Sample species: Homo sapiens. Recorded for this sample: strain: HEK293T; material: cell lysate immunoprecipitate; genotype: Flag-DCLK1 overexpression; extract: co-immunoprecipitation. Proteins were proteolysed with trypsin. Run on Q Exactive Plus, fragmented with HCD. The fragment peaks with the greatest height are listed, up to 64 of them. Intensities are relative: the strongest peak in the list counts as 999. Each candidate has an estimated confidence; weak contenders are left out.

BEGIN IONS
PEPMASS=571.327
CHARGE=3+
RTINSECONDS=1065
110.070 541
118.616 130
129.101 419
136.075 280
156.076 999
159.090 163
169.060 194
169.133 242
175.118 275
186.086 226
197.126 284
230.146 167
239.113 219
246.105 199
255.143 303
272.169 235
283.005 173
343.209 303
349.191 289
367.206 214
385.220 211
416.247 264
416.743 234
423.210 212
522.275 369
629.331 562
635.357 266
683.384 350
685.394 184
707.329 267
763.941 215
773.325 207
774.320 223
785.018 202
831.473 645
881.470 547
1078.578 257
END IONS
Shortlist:
* GQDIRIPTPVIHTKH, probability 0.99
Elemental formula: C76H126N24O21 | Explained intensity: 52% | Cleavages seen: 7 of 14 | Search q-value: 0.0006 | Protein match: Creatine kinase U-type, mitochondrial (CKMT1A, P12532) | Location: 403-417 | Species: Homo sapiens | Measured neutral mass: 1710.959 Da | Order not fixed by the main ion series: G1-Q2, D3-I6, P7-T8, P9-V10, T13-K14
What each peak is:
* 156.076 = y1
* 831.473 = y7
* 881.470 = b8
* 110.070 = immonium H
* 522.275 = y4
* 683.384 = b6
* 197.126 = int(PV)
* 635.357 = y5
* 416.247 = y7++
* 169.133 = int(PV-CO)
* 186.086 = b2
* 239.113 = int(HT)
* 763.941 = y13++
* 367.206 = y3-H2O
* 385.220 = y3
* 169.060 = b2-NH3